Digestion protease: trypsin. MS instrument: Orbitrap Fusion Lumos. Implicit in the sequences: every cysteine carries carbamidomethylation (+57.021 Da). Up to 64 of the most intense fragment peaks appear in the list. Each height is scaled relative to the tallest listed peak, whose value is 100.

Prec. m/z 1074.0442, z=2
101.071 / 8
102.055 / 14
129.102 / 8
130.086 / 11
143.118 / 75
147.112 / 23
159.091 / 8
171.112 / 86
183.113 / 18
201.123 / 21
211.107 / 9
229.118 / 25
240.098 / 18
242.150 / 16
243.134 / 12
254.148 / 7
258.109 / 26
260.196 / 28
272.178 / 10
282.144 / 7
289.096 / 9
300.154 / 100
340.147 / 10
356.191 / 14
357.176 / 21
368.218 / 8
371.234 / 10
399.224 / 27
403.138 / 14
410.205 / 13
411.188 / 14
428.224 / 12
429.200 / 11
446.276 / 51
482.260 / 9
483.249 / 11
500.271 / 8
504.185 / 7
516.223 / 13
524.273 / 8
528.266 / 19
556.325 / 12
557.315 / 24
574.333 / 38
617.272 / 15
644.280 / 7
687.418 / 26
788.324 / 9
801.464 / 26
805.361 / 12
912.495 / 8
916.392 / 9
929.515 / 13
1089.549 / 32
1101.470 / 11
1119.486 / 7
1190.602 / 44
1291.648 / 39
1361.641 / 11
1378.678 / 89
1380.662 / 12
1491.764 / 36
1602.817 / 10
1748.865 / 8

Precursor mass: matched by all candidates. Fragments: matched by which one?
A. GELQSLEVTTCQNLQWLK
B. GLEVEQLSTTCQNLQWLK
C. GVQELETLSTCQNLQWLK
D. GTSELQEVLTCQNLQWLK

B, GLEVEQLSTTCQNLQWLK. Matched b and y ions: 11 for A, 17 for B, 10 for C and 9 for D.

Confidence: 0.99
Identified fragments: 300.154 [b3], 1378.678 [y11], 171.112 [b2], 143.118 [a2], 446.276 [y3], 1190.602 [y9], 1291.648 [y10], 574.333 [y4], 1491.764 [y12], 1089.549 [y8], 260.196 [y2], 399.224 [b4], 687.418 [y5], 258.109 [internal EQ], 801.464 [y6], 229.118 [internal EV], 147.112 [y1], 357.176 [internal VEQ], 201.123 [internal LS], 528.266 [b5], 240.098 [internal EQ-H2O], 183.113 [internal LS-H2O], 242.150 [internal QL], 403.138 [internal CQN], 102.055 [imm(E)], 356.191 [internal QNL], 516.223 [internal CQNL], 929.515 [y7], 243.134 [internal LE], 556.325 [y4-H2O], 130.086 [y1-NH3], 1361.641 [y11-NH3], 211.107 [internal EV-H2O], 289.096 [internal CQ], 159.091 [imm(W)], 129.102 [y1-H2O], 1748.865 [y14], 101.071 [imm(Q)], 500.271 [a5], 912.495 [y7-NH3], 504.185 [internal TCQN], 282.144 [b3-H2O]